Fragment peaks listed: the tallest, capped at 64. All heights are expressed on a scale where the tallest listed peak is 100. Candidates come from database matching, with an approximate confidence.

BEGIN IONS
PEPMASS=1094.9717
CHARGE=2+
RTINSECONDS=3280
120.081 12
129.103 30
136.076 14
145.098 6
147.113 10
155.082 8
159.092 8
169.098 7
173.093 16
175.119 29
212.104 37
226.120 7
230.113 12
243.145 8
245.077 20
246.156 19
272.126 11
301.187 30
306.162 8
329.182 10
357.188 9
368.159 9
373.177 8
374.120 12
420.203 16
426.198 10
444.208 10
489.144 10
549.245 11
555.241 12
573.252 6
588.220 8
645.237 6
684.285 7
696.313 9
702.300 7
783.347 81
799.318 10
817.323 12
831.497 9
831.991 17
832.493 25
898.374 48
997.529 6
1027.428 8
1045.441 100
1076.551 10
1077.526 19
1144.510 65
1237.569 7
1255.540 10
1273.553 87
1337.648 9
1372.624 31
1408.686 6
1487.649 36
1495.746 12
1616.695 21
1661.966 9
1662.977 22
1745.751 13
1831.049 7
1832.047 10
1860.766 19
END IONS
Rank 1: ATGVDEEDVEVFDSFENMR
Reliability: very strong
Modifications: none; Theoretical neutral mass: 2187.9266 Da; Cleavages seen: 17 of 18; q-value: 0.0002; Protein match: FAST kinase domain-containing protein 5, mitochondrial (FASTKD5, Q7L8L6); Protein positions: 98-116; Protein's organism: Homo sapiens; Measured neutral mass: 2187.929 Da
Fragment matches:
120.081	F immonium
145.098	a(2)+
155.082	b(2)-H2O+
173.093	b(2)+
175.119	y(1)+
212.104	b(3)-H2O+
230.113	b(3)+
245.077	int. DE
272.126	int. GVD
301.187	a(4)+
306.162	y(2)+
329.182	b(4)+
374.120	int. DEE
420.203	y(3)+
426.198	b(5)-H2O+
444.208	b(5)+
489.144	int. DEED
549.245	y(4)+
555.241	b(6)-H2O+
573.252	b(6)+
684.285	b(7)-H2O+
696.313	y(5)+
702.300	b(7)+
783.347	y(6)+
799.318	b(8)-H2O+
817.323	b(8)+
898.374	y(7)+
1027.428	b(10)-H2O+
1045.441	b(10)+
1144.510	b(11)+
1255.540	y(10)-H2O+
1273.553	y(10)+
1372.624	y(11)+
1487.649	y(12)+
1616.695	y(13)+
1745.751	y(14)+
1860.766	y(15)+

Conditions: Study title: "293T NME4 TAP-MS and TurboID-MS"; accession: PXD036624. The sample comes from Homo sapiens. Enzyme: trypsin. The mass spectrometer used was Q Exactive HF, with HCD as the fragmentation method.